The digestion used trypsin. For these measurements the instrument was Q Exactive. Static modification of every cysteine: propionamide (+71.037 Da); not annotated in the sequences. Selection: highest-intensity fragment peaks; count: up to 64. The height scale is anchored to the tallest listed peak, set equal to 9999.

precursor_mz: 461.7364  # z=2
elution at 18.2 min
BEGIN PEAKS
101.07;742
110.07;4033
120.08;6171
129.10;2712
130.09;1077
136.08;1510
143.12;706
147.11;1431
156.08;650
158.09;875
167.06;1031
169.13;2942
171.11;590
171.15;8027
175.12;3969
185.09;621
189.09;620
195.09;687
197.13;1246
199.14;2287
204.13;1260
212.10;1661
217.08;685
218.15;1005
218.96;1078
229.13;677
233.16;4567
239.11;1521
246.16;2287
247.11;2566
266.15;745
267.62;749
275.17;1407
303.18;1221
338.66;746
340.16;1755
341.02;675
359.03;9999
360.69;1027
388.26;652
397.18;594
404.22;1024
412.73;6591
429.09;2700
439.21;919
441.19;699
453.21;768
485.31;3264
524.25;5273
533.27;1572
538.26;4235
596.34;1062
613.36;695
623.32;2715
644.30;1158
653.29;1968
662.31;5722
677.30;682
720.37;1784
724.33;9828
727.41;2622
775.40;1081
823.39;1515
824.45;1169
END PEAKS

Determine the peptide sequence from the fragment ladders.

The neutral mass of the precursor (m/z 461.7364, 2+) is 921.458 Da.

Take water plus a proton (19.018) as the start and read the y series from the C-terminus:
y1 175.12: +156.10 = R
y2 246.16: +71.04 = A
y4 538.26: +292.10 = a gap that may be E + Y (this step gives no order)
y5 653.29: +115.03 = D
y6 724.33: +71.04 = A
y7 823.39: +99.06 = V
Intact peptide (MH+) less the final y ion: 99.08 = V

Reading, N- to C-terminus: VVAD(292.10 Da)AR (unresolved stretches are given as masses).

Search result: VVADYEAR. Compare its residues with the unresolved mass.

292.10 = YE (calculated 292.106)
The whole peptide comes to 921.456 Da, against 921.458 measured.

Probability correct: 0.99
What each peak is:
136.08  imm. Y
158.09  y1-NH3
171.15  a2
175.12  y1
199.14  b2
229.13  y2-NH3
246.16  y2
538.26  y4
653.29  y5
724.33  y6
823.39  y7
Probable co-eluting peptide: GGSPVAYDR (2+, m/z 461.23): y3 453.21, y4 524.25, y5 623.32, y6 720.37